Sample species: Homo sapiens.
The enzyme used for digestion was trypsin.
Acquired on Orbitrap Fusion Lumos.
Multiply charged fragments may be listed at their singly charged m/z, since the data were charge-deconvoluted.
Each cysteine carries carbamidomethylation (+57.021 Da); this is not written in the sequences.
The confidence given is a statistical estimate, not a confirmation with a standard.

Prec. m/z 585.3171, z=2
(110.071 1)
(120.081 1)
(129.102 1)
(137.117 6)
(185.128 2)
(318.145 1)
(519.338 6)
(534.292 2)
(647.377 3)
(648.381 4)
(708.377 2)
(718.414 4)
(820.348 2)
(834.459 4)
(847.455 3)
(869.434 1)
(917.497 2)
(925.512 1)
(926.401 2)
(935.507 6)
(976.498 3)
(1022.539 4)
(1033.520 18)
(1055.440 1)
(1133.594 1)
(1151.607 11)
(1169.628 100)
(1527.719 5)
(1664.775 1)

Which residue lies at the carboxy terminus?
The residue is arginine (R).

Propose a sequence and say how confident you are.
K(+8.01)GEEALFTTR(+10.01)
Confidence in the match: firm

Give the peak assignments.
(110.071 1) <unassigned>
(120.081 1) <immonium F>
(129.102 1) <unassigned>
(137.117 6) <unassigned>
(185.128 2) <y1>
(318.145 1) <unassigned>
(519.338 6) <unassigned>
(534.292 2) <y4>
(647.377 3) <y5>
(648.381 4) <unassigned>
(708.377 2) <unassigned>
(718.414 4) <y6>
(820.348 2) <unassigned>
(834.459 4) <unassigned>
(847.455 3) <y7>
(869.434 1) <unassigned>
(917.497 2) <unassigned>
(925.512 1) <unassigned>
(926.401 2) <unassigned>
(935.507 6) <unassigned>
(976.498 3) <y8>
(1022.539 4) <unassigned>
(1033.520 18) <y9>
(1055.440 1) <unassigned>
(1133.594 1) <unassigned>
(1151.607 11) <unassigned>
(1169.628 100) <p>
(1527.719 5) <unassigned>
(1664.775 1) <unassigned>